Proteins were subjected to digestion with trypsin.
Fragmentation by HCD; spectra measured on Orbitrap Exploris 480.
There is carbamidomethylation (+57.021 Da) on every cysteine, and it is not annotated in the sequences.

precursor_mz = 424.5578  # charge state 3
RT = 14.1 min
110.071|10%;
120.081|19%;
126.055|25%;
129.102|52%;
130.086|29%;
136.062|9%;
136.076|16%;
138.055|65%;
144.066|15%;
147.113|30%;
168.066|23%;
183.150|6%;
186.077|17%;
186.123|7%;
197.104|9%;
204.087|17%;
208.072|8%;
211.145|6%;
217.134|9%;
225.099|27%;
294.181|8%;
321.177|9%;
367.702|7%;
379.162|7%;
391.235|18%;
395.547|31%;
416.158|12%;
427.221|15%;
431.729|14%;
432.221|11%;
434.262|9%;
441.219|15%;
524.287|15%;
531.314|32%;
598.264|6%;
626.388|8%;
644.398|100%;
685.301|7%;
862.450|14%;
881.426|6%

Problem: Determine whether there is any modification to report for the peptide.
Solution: No.

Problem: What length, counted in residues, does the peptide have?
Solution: 11 residues long.

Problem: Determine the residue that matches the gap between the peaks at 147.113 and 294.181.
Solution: The match is phenylalanine (F): gap 147.068, residue mass 147.068.

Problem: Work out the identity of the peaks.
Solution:
mz,ion
110.07,imm. H
120.08,imm. F
129.10,y1-H2O
130.09,y1-NH3
147.11,y1
197.10,a2
225.10,b2
294.18,y2
391.24,y3
395.55,y10³⁺
431.73,y7²⁺
441.22,b8²⁺
524.29,y9²⁺
862.45,y7
881.43,b8

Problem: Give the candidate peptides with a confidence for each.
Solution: SHGKPCTIPFK
Assignment confidence: high